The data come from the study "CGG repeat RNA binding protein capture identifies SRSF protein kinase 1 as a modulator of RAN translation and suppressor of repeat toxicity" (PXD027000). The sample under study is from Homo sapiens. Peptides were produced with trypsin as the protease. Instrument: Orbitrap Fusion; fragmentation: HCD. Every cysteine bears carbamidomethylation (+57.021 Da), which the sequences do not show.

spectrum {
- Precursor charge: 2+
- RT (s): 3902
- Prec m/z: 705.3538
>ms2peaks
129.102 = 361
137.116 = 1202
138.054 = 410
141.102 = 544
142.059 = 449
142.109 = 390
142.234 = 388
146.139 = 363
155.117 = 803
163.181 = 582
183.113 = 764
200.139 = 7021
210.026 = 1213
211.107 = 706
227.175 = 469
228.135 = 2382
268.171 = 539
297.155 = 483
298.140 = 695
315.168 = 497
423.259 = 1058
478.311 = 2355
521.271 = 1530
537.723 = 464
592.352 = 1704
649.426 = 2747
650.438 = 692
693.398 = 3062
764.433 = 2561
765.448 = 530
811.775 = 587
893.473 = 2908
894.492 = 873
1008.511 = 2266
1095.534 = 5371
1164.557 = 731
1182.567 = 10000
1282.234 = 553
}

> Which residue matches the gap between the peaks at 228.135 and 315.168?
A residue mass of 87.032, that of serine (S), matches the observed gap of 87.033.

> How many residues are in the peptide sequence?
The peptide is 13 residues long.

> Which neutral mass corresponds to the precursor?
The expression (m/z − 1.00728) × 2 evaluates to 1408.693 Da.

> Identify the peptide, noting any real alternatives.
NLSSDEATNPISR[Label:13C(6)], confident, 99%

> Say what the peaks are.
1182.567 -> y11, 200.139 -> a2, 1095.534 -> y10, 693.398 -> y6, 893.473 -> y8, 764.433 -> y7, 228.135 -> b2, 478.311 -> y4, 1008.511 -> y9, 592.352 -> y5, 1164.557 -> y11-H2O, 211.107 -> b2-NH3, 298.140 -> b3-NH3, 268.171 -> y2, 315.168 -> b3, 297.155 -> b3-H2O

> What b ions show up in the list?
b2 and b3.

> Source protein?
FMR1-interacting protein NUFIP2 (NUFIP2, Q7Z417), residues 110 to 122.